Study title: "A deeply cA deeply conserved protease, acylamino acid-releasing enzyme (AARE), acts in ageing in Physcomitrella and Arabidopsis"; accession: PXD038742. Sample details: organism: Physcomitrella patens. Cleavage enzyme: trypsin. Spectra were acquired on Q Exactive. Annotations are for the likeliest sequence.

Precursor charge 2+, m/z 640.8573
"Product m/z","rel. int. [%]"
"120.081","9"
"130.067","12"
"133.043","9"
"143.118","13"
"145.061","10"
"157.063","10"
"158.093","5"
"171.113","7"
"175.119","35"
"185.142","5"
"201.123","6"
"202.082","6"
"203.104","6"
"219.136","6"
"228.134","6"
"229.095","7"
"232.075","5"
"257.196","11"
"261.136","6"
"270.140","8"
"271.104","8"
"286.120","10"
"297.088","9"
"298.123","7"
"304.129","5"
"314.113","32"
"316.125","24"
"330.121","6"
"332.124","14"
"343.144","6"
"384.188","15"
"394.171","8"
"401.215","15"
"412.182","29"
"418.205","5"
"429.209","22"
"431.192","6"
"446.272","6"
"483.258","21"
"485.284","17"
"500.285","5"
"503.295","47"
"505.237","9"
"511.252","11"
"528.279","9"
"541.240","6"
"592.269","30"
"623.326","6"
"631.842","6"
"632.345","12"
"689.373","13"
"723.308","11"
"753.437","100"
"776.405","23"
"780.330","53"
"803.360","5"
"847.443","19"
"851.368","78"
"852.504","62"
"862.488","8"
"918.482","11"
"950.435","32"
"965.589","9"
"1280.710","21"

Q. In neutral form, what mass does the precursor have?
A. 1279.700 Da = 2 × (m/z − 1.00728).

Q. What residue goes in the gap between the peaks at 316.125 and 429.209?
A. Peak-to-peak difference 113.084; matches leucine or isoleucine (L/I), residue mass 113.084.

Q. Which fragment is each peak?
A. y1+ (175.119), y4+ (446.272), y5+ (503.295), y7+ (753.437), y8+ (852.504), y9+ (965.589), b2+ (145.061), b3+ (202.082), b4+ (316.125), b5+ (429.209), b6+ (528.279), y1-NH3+ (158.093), y5-H2O+ (485.284), y6-NH3+ (623.326), b5-NH3+ (412.182), b6-NH3+ (511.252), a5+ (401.215), a6+ (500.285), prec-NH3++ (632.345), prec+ (1280.710), internal NL (228.134), internal GGN (229.095)

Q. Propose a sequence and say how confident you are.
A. SGGNLVIHGGTLR - high, 99%

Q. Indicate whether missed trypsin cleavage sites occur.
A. It has none.

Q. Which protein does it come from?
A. Pectate lyase superfamily protein domain-containing protein (LOC112286379, A0A2K1K3Y9, Physcomitrium patens), residues 158 to 170.

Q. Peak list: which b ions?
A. b2, b3, b4, b5 and b6.

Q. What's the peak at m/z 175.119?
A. Peak at m/z 175.119, assigned y1+: the last residue (R), charge 1+.